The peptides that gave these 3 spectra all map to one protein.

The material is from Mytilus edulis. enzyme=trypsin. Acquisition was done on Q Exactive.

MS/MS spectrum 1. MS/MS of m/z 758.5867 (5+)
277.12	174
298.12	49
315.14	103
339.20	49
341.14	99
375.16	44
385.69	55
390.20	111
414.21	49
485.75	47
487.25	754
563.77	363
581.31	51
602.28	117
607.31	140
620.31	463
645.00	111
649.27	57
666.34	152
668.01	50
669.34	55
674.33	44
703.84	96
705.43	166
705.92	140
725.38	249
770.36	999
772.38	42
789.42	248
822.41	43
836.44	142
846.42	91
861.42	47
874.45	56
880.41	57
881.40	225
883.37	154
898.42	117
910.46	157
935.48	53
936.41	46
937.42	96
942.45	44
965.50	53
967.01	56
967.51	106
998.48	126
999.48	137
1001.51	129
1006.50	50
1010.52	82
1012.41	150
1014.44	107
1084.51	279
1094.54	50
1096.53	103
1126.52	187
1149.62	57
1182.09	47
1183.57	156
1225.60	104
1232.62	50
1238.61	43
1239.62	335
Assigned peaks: 770.36 [y7+], 487.25 [y4+], 620.31 [b11++], 563.77 [b10++], 1239.62 [b11+], 1084.51 [y9+], 725.38 [b13++], 789.42 [b14++], 881.40 [y8-NH3+], 1126.52 [b10+], 910.46 [b16++], 1183.57 [y10+], 607.31 [b16+++], 999.48 [b9+ isotope], 1001.51 [b18-H2O++], 998.48 [b9+], 602.28 [y5+], 898.42 [y8+], 645.00 [b17+++], 390.20 [y3+], 967.51 [b17++ isotope], 315.14 [internal WQ], 341.14 [internal PNE], 846.42 [b15++], 1010.52 [b18++], 880.41 [y8-H2O+], 967.01 [b17++], 385.69 [y7++], 581.31 [internal PIQNQ], 339.20 [internal QIP], 414.21 [internal VWQ], 1182.09 [b21-NH3++], 861.42 [b8+], 1238.61 [b22-NH3++]
Leading candidate: HLSEHGSLHQIPIQNQLSVC[Carbamidomethyl]TLLVWQPADPNEK
How sure: high

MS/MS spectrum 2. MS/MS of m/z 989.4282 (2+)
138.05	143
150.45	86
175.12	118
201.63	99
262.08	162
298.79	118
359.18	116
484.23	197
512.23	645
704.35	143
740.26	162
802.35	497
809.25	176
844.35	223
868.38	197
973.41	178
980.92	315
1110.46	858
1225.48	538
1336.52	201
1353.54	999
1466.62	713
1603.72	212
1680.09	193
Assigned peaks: 1353.54 [y11+], 1110.46 [y9+], 1466.62 [y12+], 512.23 [b4+], 1225.48 [y10+], 802.35 [y13++], 980.92 [prec-NH3++], 844.35 [y7+], 1336.52 [y11-NH3+], 868.38 [b7+], 484.23 [a4+], 973.41 [y8+], 262.08 [b2+], 175.12 [y1+]
Leading candidate: C[Carbamidomethyl]TIHLQDHETSC[Carbamidomethyl]SAYR
How sure: high

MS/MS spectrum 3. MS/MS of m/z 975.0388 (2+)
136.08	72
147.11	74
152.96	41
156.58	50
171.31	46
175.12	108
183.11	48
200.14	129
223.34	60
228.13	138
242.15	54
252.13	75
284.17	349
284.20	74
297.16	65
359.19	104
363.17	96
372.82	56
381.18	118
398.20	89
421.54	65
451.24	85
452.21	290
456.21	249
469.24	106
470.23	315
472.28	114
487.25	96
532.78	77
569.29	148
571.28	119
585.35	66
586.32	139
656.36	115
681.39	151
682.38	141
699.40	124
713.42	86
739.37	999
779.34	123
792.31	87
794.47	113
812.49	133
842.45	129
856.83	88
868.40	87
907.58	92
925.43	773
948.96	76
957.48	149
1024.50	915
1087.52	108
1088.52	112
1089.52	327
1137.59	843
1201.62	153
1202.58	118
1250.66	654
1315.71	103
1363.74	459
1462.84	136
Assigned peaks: 739.37 [y7+], 1024.50 [y10+], 1137.59 [y11+], 925.43 [y9+], 1250.66 [y12+], 1363.74 [y13+], 284.17 [y2+], 470.23 [y4+], 456.21 [internal PATAD], 681.39 [b7-H2O+], 569.29 [y11++], 682.38 [y13++], 586.32 [b6+], 228.13 [b2+], 1462.84 [y14+], 812.49 [b8+], 200.14 [a2+], 699.40 [b7+], 571.28 [y5+], 794.47 [b8-H2O+], 469.24 [b5-H2O+], 359.19 [internal VSTA], 487.25 [b5+], 398.20 [b4-H2O+], 868.40 [y8+], 147.11 [y1+], 284.20 [internal AVL], 297.16 [b3-H2O+]
Leading candidate: QVSTAVLLIVGEPATADHK
How sure: high

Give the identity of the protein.
Microtubule-associated protein futsch,Electromotor neuron-associated protein 2 (MEDL_48354, A0A8S3TQ29).

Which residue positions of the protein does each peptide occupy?
QVSTAVLLIVGEPATADHK (17-35), HLSEHGSLHQIPIQNQLSVCTLLVWQPADPNEK (413-445), CTIHLQDHETSCSAYR (1395-1410).

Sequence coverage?
Covered residues: 68/1413 (5%).